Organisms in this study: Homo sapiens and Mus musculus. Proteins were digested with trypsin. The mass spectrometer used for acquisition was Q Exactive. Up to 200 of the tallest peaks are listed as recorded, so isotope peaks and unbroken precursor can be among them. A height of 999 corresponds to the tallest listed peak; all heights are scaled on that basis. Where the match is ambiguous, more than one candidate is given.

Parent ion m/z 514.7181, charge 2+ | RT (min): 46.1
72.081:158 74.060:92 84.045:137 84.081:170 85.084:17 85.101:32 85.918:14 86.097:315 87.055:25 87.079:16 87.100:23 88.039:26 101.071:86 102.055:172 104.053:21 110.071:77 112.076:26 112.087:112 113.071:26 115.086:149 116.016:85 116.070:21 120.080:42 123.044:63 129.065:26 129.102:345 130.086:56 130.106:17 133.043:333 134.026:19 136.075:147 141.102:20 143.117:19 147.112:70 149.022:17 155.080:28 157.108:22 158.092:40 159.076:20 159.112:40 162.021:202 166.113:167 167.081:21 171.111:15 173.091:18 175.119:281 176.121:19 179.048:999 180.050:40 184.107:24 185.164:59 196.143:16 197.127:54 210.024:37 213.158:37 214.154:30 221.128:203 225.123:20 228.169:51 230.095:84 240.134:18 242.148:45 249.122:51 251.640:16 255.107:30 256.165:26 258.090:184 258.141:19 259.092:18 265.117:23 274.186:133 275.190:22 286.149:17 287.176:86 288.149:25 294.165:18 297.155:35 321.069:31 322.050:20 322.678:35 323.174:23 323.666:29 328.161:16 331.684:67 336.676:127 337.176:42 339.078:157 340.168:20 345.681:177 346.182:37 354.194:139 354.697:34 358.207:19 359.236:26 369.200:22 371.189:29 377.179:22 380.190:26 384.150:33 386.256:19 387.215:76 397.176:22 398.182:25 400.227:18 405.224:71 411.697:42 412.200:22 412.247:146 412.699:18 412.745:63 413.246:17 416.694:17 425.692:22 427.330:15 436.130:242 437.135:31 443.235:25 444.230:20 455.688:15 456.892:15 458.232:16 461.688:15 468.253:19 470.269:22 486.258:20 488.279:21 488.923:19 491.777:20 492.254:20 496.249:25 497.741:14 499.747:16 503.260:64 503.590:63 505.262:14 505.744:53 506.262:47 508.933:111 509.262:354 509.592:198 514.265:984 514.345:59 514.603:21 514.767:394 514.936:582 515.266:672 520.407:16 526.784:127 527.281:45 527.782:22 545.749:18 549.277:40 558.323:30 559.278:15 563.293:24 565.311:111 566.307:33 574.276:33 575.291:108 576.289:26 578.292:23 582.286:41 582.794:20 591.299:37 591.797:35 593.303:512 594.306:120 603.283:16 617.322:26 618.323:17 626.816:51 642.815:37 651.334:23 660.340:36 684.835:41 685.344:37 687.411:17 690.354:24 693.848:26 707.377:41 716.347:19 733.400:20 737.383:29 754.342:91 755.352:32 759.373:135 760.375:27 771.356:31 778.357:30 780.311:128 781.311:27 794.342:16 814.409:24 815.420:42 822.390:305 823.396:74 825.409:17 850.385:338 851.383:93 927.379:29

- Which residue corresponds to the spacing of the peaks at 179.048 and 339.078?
  The spacing comes out at 160.030. That corresponds to cysteine (C) with carbamidomethylation, residue mass 160.031.

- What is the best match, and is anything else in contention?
  TFRTSPC(cam)C(cam)
Assignment confidence: 99%

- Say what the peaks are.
  74.06 → a1
112.09 → R-NH3 immonium
120.08 → F immonium
133.04 → C(cam) immonium
179.05 → y1
180.05 → y1 iso1
221.13 → a2
249.12 → b2
288.15 → b5-H2O++
297.16 → b5++
321.07 → y2-H2O
336.68 → b6-H2O++
337.18 → b6-H2O++ iso1
339.08 → y2
345.68 → b6++
346.18 → b6++ iso1
387.22 → b3-H2O
405.22 → b3
416.69 → b7-H2O++
425.69 → b7++
436.13 → y3
437.14 → y3 iso1
492.25 → FRTS internal
565.31 → a5
575.29 → b5-H2O
576.29 → b5-H2O iso1
593.30 → b5
594.31 → b5 iso1
690.35 → b6
780.31 → y6
781.31 → y6 iso1
822.39 → a7
823.40 → a7 iso1
850.39 → b7
851.38 → b7 iso1
927.38 → y7

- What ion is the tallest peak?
  The ion y1 gives the peak at m/z 179.048; it corresponds to the last residue (C), charge 1+.